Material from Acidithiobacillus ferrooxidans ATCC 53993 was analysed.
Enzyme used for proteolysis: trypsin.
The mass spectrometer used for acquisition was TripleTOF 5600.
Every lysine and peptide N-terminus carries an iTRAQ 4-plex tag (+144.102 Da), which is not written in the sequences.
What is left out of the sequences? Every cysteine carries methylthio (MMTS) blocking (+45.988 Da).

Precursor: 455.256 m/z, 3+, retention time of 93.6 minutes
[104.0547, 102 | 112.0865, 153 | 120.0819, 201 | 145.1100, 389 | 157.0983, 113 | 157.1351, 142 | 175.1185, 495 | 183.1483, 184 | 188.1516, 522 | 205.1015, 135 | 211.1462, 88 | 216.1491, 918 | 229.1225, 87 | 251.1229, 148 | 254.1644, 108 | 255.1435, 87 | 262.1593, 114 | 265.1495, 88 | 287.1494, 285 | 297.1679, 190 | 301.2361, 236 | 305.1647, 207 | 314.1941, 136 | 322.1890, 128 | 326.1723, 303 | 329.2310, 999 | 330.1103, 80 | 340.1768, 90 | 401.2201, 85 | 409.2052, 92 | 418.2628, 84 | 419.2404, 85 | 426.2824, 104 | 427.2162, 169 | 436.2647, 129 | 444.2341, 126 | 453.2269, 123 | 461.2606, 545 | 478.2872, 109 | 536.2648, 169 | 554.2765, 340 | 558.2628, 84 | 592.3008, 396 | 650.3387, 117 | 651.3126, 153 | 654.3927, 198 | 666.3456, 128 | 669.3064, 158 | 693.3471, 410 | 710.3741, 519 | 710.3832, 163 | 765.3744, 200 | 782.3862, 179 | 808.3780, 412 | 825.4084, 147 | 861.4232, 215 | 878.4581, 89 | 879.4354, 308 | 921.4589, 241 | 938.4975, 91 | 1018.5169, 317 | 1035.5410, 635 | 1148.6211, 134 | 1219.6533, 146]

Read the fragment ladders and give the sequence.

Converting the precursor at m/z 455.256 (3+) to neutral mass gives 1362.746 Da.

y ladder, read from the C-terminal end, beginning with water plus a proton (19.018):
y1 175.1185: +156.1007 = R
y3 478.2872: +303.1687 = maybe F + R; order not shown
y5 710.3741: +232.0869 = maybe M + T; order not shown
y6 825.4084: +115.0343 = D
y7 938.4975: +113.0891 = L/I
y8 1035.5410: +97.0435 = P
y9 1148.6211: +113.0801 = L/I
Step from the final y ion to the whole peptide (MH+): 215.13 = A with the terminal +144.10

b ladder from the N-terminus, baseline proton = 1.007:
b1 216.1491: +215.1418 = A with the terminal +144.10
b2 329.2310: +113.0819 = L/I
b3 426.2824: +97.0514 = P
b5 654.3927: +228.1103 = maybe D + L/I, or E + V, or M + P; order not shown

Together the steps give ALPLD<gap 232.0869><gap 303.1687>R, with each open stretch written as its mass. Each L may be isoleucine.

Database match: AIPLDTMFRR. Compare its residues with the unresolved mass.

232.0869 = TM (calculated 232.088)
303.1687 = FR (calculated 303.170)
Calculated mass 1362.756 Da; observed 1362.746 Da.

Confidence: 99%
Assigned peaks: 104.0547 = immonium M, 112.0865 = immonium R-17, 120.0819 = immonium F, 145.1100 = whole tag, 175.1185 = y1, 188.1516 = a1, 216.1491 = b1, 301.2361 = a2, 305.1647 = y4^2, 314.1941 = y2-17, 326.1723 = internal PLD, 329.2310 = b2, 426.2824 = b3, 427.2162 = internal PLDT, 461.2606 = y3-17, 478.2872 = y3, 536.2648 = internal TMFR, 592.3008 = y4-17, 654.3927 = b5, 693.3471 = y5-17, 710.3741 = y5, 808.3780 = y6-17, 825.4084 = y6, 921.4589 = y7-17, 938.4975 = y7, 1018.5169 = y8-17, 1035.5410 = y8, 1148.6211 = y9